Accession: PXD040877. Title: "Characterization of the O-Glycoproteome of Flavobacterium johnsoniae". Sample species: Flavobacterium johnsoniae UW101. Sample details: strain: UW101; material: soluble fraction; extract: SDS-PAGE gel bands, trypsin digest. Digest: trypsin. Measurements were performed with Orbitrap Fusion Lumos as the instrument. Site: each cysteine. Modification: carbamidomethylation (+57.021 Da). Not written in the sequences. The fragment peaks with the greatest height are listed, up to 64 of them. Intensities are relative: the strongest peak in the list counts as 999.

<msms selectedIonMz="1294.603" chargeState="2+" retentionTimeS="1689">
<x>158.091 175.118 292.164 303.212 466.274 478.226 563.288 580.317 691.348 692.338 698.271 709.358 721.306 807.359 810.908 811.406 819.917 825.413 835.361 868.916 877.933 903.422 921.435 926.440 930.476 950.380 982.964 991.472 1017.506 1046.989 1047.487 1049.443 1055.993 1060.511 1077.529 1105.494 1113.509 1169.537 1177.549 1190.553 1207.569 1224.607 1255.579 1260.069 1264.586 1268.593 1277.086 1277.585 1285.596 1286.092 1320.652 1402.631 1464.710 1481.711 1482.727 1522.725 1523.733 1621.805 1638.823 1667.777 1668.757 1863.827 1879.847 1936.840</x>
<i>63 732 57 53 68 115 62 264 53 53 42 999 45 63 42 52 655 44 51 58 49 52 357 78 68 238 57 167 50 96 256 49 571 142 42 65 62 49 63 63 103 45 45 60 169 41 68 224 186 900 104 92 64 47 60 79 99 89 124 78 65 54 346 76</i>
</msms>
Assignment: AYKDENNDVW[Oxidation]LFRPDENYKR, 0.75
Precursor neutral mass: 2587.191 Da
Identified fragments: 175.118 = y1, 303.212 = y2, 466.274 = y3, 580.317 = y4, 709.358 = y5, 921.435 = y7, 1077.529 = y8, 1224.607 = y9, 1638.823 = y12, 819.917 = y12^2, 991.472 = y15^2, 1055.993 = y16^2, 1113.509 = y17^2, 1177.549 = y18^2, 478.226 = b4, 721.306 = b6, 950.380 = b8, 1049.443 = b9, 1667.777 = b13, 1879.847 = b15, 158.091 = y1-NH3, 563.288 = y4-NH3, 691.348 = y5-H2O, 692.338 = y5-NH3, 807.359 = y6-NH3, 903.422 = y7-H2O, 1060.511 = y8-NH3, 1320.652 = y10-NH3, 1522.725 = y11-NH3, 1621.805 = y12-NH3, 810.908 = y12-H2O^2, 811.406 = y12-NH3^2, 868.916 = y13-NH3^2, 982.964 = y15-NH3^2, 1046.989 = y16-H2O^2, 1047.487 = y16-NH3^2, 1285.596 = p-H2O^2, 1286.092 = p-NH3^2, 292.164 = internal YK, 1523.733 = y11-NH3+i